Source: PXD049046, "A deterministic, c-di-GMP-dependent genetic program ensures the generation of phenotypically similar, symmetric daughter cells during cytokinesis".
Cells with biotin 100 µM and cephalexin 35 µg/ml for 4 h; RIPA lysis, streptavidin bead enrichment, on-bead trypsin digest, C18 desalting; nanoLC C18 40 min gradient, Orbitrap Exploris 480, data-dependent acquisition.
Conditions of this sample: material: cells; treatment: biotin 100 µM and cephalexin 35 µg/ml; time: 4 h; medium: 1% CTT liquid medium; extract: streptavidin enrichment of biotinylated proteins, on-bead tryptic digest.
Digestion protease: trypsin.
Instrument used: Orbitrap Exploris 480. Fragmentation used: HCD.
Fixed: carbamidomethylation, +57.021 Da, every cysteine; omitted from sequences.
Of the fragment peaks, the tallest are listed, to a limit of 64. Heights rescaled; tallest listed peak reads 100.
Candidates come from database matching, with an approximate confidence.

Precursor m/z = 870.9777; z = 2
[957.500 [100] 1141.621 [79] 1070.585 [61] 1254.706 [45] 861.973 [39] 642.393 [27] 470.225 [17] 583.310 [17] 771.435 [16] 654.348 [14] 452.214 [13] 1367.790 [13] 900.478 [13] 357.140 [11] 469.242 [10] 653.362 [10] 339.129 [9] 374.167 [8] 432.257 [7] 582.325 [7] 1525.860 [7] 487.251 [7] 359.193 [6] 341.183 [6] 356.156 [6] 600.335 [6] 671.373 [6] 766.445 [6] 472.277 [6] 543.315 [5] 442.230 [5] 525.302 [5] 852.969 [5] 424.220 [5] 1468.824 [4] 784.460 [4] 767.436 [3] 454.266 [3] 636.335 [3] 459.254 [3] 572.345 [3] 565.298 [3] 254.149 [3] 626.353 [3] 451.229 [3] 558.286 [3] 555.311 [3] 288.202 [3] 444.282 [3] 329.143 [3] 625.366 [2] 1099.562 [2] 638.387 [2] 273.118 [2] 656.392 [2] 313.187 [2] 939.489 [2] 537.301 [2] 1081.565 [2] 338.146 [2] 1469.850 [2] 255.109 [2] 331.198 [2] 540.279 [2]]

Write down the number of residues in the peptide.
It contains 17 residues.

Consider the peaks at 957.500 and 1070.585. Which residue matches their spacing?
Here the gap is 113.085, a match for leucine or isoleucine (L/I) with its residue mass of 113.084.

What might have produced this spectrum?
- QSGTLLALGEEPIGSLR: 99%

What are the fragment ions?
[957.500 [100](y9) 1141.621 [79](y11) 1070.585 [61](y10) 1254.706 [45](y12) 861.973 [39](parent-H2O²⁺) 642.393 [27](y6) 470.225 [17](b5-NH3) 583.310 [17](b6-NH3) 771.435 [16](y7) 654.348 [14](b7-NH3) 452.214 [13](?) 1367.790 [13](y13) 900.478 [13](y8) 357.140 [11](b4-NH3) 469.242 [10](b5-H2O) 653.362 [10](b7-H2O) 339.129 [9](?) 374.167 [8](b4) 432.257 [7](y4) 582.325 [7](b6-H2O) 1525.860 [7](y15) 487.251 [7](b5) 359.193 [6](internal-SGTL) 341.183 [6](?) 356.156 [6](b4-H2O) 600.335 [6](b6) 671.373 [6](b7) 766.445 [6](b8-H2O) 472.277 [6](?) 543.315 [5](?) 442.230 [5](y8-NH3²⁺) 525.302 [5](?) 852.969 [5](?) 424.220 [5](?) 1468.824 [4](?) 784.460 [4](b8) 767.436 [3](b8-NH3) 454.266 [3](?) 636.335 [3](?) 459.254 [3](a5) 572.345 [3](?) 565.298 [3](?) 254.149 [3](?) 626.353 [3](?) 451.229 [3](?) 558.286 [3](?) 555.311 [3](?) 288.202 [3](y2) 444.282 [3](?) 329.143 [3](?) 625.366 [2](y6-NH3) 1099.562 [2](b11) 638.387 [2](?) 273.118 [2](b3) 656.392 [2](?) 313.187 [2](?) 939.489 [2](y9-H2O) 537.301 [2](?) 1081.565 [2](?) 338.146 [2](?) 1469.850 [2](?) 255.109 [2](b3-H2O) 331.198 [2](?) 540.279 [2](?)]

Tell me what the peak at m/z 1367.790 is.
m/z 1367.790: y13, the last 13 residues (LLALGEEPIGSLR), charge 1+.

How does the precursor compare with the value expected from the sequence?
Compared with the calculated m/z (870.9782), the error amounts to -0.5 ppm.